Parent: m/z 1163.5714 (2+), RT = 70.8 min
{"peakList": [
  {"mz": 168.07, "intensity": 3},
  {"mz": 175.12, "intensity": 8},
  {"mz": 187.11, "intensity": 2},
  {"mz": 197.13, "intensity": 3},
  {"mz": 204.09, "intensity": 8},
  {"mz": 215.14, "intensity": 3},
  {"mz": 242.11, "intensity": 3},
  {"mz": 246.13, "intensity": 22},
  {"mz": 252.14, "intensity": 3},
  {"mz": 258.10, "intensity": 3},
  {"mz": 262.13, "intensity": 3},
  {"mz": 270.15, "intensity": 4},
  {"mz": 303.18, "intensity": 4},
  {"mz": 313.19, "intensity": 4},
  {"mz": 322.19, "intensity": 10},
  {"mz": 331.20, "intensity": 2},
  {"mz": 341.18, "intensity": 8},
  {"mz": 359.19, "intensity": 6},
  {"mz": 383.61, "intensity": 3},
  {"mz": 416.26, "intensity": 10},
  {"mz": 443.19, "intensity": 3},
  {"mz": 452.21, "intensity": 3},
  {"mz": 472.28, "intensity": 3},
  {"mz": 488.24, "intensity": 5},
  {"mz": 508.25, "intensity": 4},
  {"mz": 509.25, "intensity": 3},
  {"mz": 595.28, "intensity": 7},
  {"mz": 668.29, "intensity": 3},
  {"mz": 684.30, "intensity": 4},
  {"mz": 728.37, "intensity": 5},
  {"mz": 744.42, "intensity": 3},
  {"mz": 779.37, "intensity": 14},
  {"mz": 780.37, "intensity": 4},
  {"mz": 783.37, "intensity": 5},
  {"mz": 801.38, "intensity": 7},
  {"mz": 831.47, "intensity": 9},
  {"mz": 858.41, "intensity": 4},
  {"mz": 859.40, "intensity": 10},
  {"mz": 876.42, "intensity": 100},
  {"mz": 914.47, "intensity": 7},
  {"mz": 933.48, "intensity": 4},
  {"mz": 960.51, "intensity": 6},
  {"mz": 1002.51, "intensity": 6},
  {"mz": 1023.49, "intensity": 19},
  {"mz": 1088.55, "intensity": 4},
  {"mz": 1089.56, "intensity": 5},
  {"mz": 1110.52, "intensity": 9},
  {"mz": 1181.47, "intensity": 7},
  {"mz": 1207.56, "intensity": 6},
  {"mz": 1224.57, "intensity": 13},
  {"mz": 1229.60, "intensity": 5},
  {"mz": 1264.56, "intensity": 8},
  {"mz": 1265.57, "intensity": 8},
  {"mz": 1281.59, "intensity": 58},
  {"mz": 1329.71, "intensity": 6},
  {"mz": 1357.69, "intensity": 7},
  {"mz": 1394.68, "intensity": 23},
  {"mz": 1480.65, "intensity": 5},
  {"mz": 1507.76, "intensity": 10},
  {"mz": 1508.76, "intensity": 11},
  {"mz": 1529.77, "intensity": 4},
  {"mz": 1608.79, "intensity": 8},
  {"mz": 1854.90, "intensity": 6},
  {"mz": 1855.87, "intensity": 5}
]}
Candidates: {"VSTAIDMTLIGNSFPPSSGEFR": "99%"}
Molecular formula: C102H160N26O34S; Error: -1.2 ppm; Bond coverage: 16 of 21; Precursor neutral mass: 2325.128 Da; Residues the ladder does not order: V1-S2, T3-A4, D6-M7, P16-S17, G19-E20
What each peak is:
y1 175.12
y2 322.19
y4 508.25
y5 595.28
y7 779.37
y8 876.42
y9 1023.49
y10 1110.52
y11 1224.57
y12 1281.59
y13 1394.68
y14 1507.76
y15 1608.79
y17 1854.90
b2 187.11
b4 359.19
b5 472.28
y8-H2O 858.41
y8-NH3 859.40
y11-NH3 1207.56
y12-NH3 1264.56
b3-H2O 270.15
b4-H2O 341.18
b8-H2O 801.38
b9-H2O 914.47
b15-H2O 1529.77
a4 331.20
internal TL-H2O 197.13
internal TL 215.14
y12-NH3+i 1265.57
y14+i 1508.76

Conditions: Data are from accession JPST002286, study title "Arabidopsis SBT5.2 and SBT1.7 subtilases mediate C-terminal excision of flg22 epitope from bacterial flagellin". Recorded for this sample: organism: Arabidopsis thaliana; strain: Columbia; material: submerged culture medium; genotype: wild type; medium: B5 liquid medium with 1% sucrose; extract: Lys-C/trypsin digest. Digestion protease: trypsin. Tandem mass spectra were obtained on Q Exactive by means of HCD fragmentation.